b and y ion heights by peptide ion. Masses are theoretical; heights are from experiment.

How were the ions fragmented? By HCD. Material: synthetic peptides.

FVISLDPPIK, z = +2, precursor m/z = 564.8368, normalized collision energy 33
147.113 9 y1
247.144 30 b2
260.197 2 y2
357.250 5 y3
360.228 2 b3
447.260 2 b4
454.302 100 y4
569.329 4 y5
682.413 7 y6
769.445 35 y7
882.529 44 y8
981.598 3 y9

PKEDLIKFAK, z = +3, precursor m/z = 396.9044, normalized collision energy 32
147.113 83 y1
183.113 3 y3++
218.150 59 y2
226.155 30 b2
235.616 18 b4++
247.160 7 y4++
292.158 4 b5++
303.702 3 y5++
355.198 20 b3
360.244 11 y6++
365.218 100 y3
417.758 5 y7++
470.225 49 b4
482.279 7 y8++
493.313 85 y4
521.800 3 b9++
546.327 19 y9++
583.309 49 b5
606.397 29 y5
696.393 21 b6
719.481 10 y6
834.508 17 y7
963.551 19 y8

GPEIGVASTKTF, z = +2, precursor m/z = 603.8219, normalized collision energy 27
155.081 26 b2
166.086 13 y1
267.134 27 y2
284.124 100 b3
395.229 10 y3
397.208 29 b4
454.230 12 b5
496.277 12 y4
521.282 10 b11++
553.298 23 b6
575.311 6 y11++
583.309 30 y5
624.335 11 b7
654.346 54 y6
711.367 4 b8
753.414 18 y7
810.436 98 y8
923.520 26 y9
940.510 11 b10
1041.557 7 b11
1052.562 10 y10

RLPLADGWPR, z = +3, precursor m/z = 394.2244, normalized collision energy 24
175.119 13 y1
184.126 7 b3++
270.192 78 b2
272.172 72 y2
367.245 8 b3
458.251 13 y3
480.329 100 b4
515.273 64 y4
551.366 33 b5
630.299 64 y5
666.393 9 b6
701.337 27 y6
723.415 16 b7

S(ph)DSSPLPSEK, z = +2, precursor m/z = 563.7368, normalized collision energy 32
147.113 18 y1
276.155 5 y2
283.033 11 b2
335.692 7 y6++
363.187 10 y3
379.208 4 y7++
460.240 100 y4
573.324 11 y5
670.377 91 y6
757.409 33 y7
844.441 7 y8

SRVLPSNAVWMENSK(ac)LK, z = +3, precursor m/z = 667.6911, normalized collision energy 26
147.113 10 y1
260.197 3 y2
377.714 9 b7++
413.233 60 b8++
430.302 5 y3
446.234 3 y7++
456.293 9 b4
462.767 14 b9++
517.334 4 y4
539.273 23 y8++
555.806 18 b10++
621.327 4 b11++
631.377 16 y5
754.421 14 b7
760.420 43 y6
825.458 62 b8
871.438 3 b15++
891.460 55 y7
924.526 84 b9
1077.540 100 y8
1110.605 12 b10
1176.608 9 y9

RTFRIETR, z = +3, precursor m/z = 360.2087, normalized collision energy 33
175.119 56 y1
258.156 34 b2
276.167 100 y2
281.166 37 b4++
337.708 10 b5++
402.230 29 b6++
405.209 90 y3
411.235 41 y6++
452.754 20 b7++
461.759 73 y7++
518.293 51 y4

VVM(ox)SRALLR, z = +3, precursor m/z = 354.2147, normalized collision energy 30
175.119 10 y1
199.144 5 b2
288.203 2 y2
314.716 1 y5++
358.232 12 y6++
401.287 1 y3
431.750 83 y7++
472.324 3 y4
481.284 100 y8++